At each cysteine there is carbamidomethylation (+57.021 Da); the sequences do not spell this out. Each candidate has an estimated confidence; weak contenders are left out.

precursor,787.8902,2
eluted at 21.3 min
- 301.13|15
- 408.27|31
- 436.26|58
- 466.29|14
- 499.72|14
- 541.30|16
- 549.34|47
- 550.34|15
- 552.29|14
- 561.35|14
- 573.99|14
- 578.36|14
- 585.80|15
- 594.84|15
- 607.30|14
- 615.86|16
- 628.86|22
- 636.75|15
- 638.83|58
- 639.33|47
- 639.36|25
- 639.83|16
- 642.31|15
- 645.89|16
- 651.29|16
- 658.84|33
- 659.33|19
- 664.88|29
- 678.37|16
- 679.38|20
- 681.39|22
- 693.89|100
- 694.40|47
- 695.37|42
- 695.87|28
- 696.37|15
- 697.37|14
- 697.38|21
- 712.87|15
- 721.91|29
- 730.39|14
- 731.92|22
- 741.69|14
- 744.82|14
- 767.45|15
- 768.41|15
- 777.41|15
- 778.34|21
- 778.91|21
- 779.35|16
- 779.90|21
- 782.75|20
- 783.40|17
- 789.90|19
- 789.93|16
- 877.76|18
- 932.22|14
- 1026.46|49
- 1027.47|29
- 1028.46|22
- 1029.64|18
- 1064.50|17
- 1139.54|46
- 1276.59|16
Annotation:
  408.27 a4+
  436.26 b4+
  549.34 b5+
  550.34 b5+ iso1
  552.29 y4+
  638.83 y10++
  639.33 y5+
  678.37 b6+
  768.41 y6+
  778.91 precursor-H2O++
  1026.46 y8+
  1027.47 y8+ iso1
  1139.54 y9+
  1276.59 y10+
Sequence: GQIHIEEESTIRY
Certainty: 0.99
Formula: C68H107N19O24
Calculated monoisotopic mass: 1573.7736 Da
Precursor error: -4.9 ppm
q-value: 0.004
Source protein: Synemin (SYNM, O15061)
Residues whose order the peaks leave open: G1-I3, T10-Y13

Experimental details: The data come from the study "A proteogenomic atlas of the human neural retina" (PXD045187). The sample is from Homo sapiens. Experimental condition: material: neural retina; clinical group: healthy (no visual impairment). The peptides result from digestion with chymotrypsin. Instrument used: timsTOF Pro 2. Fragment m/z values are accurate only to about 0.5.